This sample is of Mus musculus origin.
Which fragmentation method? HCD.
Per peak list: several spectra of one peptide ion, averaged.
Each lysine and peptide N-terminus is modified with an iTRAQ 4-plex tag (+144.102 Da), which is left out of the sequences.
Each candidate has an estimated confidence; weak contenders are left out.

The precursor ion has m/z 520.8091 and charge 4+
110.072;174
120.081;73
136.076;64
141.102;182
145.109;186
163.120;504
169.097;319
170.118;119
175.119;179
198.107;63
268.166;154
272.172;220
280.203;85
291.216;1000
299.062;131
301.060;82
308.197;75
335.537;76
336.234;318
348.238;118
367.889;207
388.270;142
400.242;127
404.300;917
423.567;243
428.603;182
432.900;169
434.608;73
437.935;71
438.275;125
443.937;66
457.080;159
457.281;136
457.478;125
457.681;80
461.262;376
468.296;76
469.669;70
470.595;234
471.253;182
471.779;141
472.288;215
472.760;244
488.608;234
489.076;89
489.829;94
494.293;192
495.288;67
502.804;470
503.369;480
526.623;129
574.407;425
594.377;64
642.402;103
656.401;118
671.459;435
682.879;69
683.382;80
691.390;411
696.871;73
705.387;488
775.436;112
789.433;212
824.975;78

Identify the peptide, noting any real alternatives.
RPQRPRS[Phospho]PPLPAVIK (0.99)

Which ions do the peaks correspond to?
PA-CO internal at 141.10, cleaved tag at 145.11, PA internal at 169.10, PAV internal at 268.17, y1 at 291.22, PPL internal at 308.20, y5^2 at 336.23, y2 at 404.30, b9^3 at 432.90, b6^2 at 468.30, b10^3 at 470.60, y8^2 at 489.83, b7-H3PO4^2 at 502.80, y3 at 503.37, b12^3 at 526.62, y4 at 574.41, b10-H3PO4^2 at 656.40, y5 at 671.46, y11-NH3^2 at 691.39, b10-NH3^2 at 696.87, b10^2 at 705.39, b12^2 at 789.43

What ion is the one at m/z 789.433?
What appears at m/z 789.433 is b12^2, namely the first 12 residues (RPQRPRSPPLPA), charge 2+.

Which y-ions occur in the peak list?
y1, y2, y3, y4, y5 and y8.

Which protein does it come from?
ATPase MORC2A (Morc2a, Q69ZX6), residues 608 to 622.

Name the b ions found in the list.
b6, b9, b10 and b12.